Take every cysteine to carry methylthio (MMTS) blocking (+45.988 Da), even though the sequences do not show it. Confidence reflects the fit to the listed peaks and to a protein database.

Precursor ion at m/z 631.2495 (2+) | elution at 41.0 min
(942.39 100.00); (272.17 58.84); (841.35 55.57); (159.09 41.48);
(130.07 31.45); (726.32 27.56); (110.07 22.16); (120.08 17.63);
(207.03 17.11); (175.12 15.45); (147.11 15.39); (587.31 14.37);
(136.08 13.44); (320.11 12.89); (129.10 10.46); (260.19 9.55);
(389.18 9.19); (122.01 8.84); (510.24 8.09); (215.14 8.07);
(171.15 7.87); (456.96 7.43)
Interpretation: CGLTDSETCLK
Assignment confidence: very strong
Mods: only the fixed ones
Formula: C48H84N12O19S4
Error: -1.1 ppm
Share of listed intensity explained: 53%
Bond coverage: 7 of 10
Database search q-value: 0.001
From protein: Mucin-5AC (MUC5AC, P98088)
Organism: Homo sapiens
Residues the ladder does not order: C1-G2, S6-E7, T8-C9
Assigned peaks: 942.39 y8+, 841.35 y7+, 726.32 y6+, 207.03 b2+, 147.11 y1+, 320.11 b3+, 129.10 y1-H2O+, 260.19 y2+, 122.01 a1+, 510.24 y4+, 215.14 LT internal

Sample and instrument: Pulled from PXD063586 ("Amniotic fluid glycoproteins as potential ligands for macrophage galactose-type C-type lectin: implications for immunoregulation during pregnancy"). Derived from Homo sapiens. Experimental condition: material: amniotic fluid. Protease for the digest: trypsin. For these measurements the instrument was Orbitrap Exploris 480.